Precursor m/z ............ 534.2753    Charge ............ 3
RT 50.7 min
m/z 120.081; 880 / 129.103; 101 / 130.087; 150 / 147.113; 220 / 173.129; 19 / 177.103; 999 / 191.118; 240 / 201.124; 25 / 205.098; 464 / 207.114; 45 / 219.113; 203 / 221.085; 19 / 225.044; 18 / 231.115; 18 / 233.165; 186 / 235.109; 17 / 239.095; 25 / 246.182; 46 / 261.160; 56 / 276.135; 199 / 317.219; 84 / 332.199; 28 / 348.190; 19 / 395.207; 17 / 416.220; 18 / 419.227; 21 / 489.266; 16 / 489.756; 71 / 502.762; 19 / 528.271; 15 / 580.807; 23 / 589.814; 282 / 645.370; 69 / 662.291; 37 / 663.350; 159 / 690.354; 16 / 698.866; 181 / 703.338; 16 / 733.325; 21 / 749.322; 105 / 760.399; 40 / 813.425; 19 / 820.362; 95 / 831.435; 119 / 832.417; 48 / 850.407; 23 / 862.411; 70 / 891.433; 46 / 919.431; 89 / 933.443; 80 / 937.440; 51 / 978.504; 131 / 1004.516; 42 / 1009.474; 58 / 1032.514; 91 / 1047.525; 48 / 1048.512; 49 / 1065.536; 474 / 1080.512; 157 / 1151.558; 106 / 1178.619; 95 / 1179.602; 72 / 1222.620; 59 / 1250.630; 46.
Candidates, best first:
1) GFAFISFADRGDAVK [secure]
Precursor error: -0.3 ppm
Observed mass: 1599.804 Da
Residues the ladder does not order: G1-F2, G11-D12
Interpreted peaks:
mz,ion
120.081,imm F
129.103,y1-H2O
130.087,y1-NH3
147.113,y1
173.129,internal-IS-CO
177.103,a2
191.118,internal-FA-CO
201.124,internal-IS
205.098,b2
207.114,internal-SF-CO
219.113,internal-FA
233.165,internal-FI-CO
235.109,internal-SF
246.182,y2
261.160,internal-FI
276.135,b3
317.219,y3
332.199,internal-AFI
348.190,internal-FIS
416.220,y8++
419.227,internal-AFIS
489.266,y5
489.756,y9++
528.271,p-H2O+++
580.807,y11-H2O++
589.814,y11++
645.370,y6
663.350,y12++
690.354,y13-NH3++
698.866,y13++
760.399,y7
813.425,y8-H2O
831.435,y8
978.504,y9
1047.525,y10-H2O
1048.512,y10-NH3
1065.536,y10
1151.558,b11-H2O
1178.619,y11

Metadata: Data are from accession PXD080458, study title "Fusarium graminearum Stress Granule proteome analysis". The biological source of the sample is Fusarium graminearum. Stress granule-enriched fraction separated by SDS-PAGE; bands excised and trypsin digested; EASY-nLC-1000 with PepMap C18, 90 min gradient; Q Exactive, positive mode, data-dependent top-10 HCD. Enzyme used for proteolysis: trypsin. What were the spectra measured on? Q Exactive.